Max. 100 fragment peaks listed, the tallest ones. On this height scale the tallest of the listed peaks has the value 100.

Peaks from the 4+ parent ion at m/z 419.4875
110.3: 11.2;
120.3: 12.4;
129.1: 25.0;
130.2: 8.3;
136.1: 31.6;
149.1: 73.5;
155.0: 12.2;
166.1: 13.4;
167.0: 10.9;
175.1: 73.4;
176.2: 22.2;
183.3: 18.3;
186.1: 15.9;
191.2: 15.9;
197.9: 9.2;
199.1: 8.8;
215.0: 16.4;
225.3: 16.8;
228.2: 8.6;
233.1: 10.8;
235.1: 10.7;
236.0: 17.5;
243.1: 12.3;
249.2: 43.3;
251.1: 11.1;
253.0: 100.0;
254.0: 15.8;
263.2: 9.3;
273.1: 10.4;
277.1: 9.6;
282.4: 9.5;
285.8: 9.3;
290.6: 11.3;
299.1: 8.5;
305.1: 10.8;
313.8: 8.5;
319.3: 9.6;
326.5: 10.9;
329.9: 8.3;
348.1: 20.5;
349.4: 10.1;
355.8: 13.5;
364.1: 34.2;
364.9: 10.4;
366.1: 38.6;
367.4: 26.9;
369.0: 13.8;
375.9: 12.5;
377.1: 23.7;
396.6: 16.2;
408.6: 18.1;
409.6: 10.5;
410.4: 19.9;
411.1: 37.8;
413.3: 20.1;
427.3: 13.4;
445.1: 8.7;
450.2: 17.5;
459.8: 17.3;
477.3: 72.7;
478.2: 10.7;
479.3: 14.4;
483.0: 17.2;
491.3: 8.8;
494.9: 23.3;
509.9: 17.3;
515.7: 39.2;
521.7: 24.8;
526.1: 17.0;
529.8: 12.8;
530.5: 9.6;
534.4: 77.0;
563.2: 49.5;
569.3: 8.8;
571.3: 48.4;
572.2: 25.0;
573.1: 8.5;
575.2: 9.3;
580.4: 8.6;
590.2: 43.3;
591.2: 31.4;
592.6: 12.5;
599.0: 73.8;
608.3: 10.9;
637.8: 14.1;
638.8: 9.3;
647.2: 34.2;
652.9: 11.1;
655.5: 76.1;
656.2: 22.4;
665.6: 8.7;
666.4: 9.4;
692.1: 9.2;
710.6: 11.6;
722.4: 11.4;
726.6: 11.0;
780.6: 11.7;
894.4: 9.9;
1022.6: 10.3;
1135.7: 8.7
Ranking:
1. IDHIENLIRPALDR | 99%
PTMs: none; Elemental formula: C73H123N23O22; Calculated monoisotopic mass: 1673.9213 Da; Error: -0.2 ppm; Intensity explained: 27%; Cleavages seen: 7 of 13; Protein match: Thymidylate kinase (tmk, A0AAX3WMJ0); Location: 81-94; Organism: Methylorubrum extorquens
Peak assignments: y1 at 175.1 | b3-H2O at 348.1 | y6++ at 364.1 | b3 at 366.1 | y8++ at 477.3 | b4 at 479.3 | y9++ at 534.4 | y5 at 571.3 | y10++ at 599.0 | b5 at 608.3 | y11++ at 655.5 | b6 at 722.4

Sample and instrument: Derived from Methylorubrum extorquens PA1. Sample details: strain: PA1; material: bacterial cells; setting: in planta (Arabidopsis thaliana phyllosphere). Digestion: trypsin. Measured on Orbitrap Fusion (HCD). The fragment scans are low resolution (about ±0.5 m/z).